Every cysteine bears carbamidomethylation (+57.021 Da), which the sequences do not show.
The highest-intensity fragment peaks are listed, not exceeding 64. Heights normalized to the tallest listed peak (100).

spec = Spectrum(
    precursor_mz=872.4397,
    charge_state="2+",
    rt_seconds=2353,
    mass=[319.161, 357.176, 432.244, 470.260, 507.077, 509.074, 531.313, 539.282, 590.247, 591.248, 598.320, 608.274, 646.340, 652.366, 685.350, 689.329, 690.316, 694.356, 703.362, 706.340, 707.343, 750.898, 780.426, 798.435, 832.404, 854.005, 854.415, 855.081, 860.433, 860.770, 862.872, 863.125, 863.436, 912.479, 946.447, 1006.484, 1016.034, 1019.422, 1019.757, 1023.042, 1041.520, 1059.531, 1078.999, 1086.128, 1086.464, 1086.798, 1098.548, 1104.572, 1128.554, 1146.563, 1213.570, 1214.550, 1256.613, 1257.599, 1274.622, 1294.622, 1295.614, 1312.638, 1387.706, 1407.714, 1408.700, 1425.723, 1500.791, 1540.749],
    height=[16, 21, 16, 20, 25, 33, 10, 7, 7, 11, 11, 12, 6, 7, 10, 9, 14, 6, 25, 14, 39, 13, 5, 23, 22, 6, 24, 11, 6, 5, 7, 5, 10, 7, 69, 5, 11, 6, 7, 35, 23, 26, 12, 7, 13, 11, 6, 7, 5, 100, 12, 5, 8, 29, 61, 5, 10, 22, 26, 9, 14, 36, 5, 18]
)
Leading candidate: DQLLQSLNEGDVIDGK
Match probability: 0.99
Precursor mass error: -2.2 ppm; Order taken from the database: D1-Q2, G15-K16
Ions assigned:
y3	319.161
b3	357.176
y4	432.244
b4	470.260
y5	531.313
b5	598.320
y6	646.340
b6	685.350
y13++	694.356
y7	703.362
y14++	750.898
b7-H2O	780.426
b7	798.435
y8	832.404
precursor-H2O++	863.436
b8	912.479
y9	946.447
b9	1041.520
y10	1059.531
b10	1098.548
y11-H2O	1128.554
y11	1146.563
b11	1213.570
y12-H2O	1256.613
y12-NH3	1257.599
y12	1274.622
b12-H2O	1294.622
b12-NH3	1295.614
b12	1312.638
y13	1387.706
b13-H2O	1407.714
b13-NH3	1408.700
b13	1425.723
y14	1500.791
b14	1540.749

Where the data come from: The sample is from Staphylococcus aureus. The sample: strain: USA300 JE2; material: cells; medium: tryptic soy agar with 100 mM MgCl2; time: 24 h growth; extract: streptavidin enrichment of probe-labelled proteins. enzyme=trypsin. Spectra from LTQ Orbitrap, fragmentation method CID.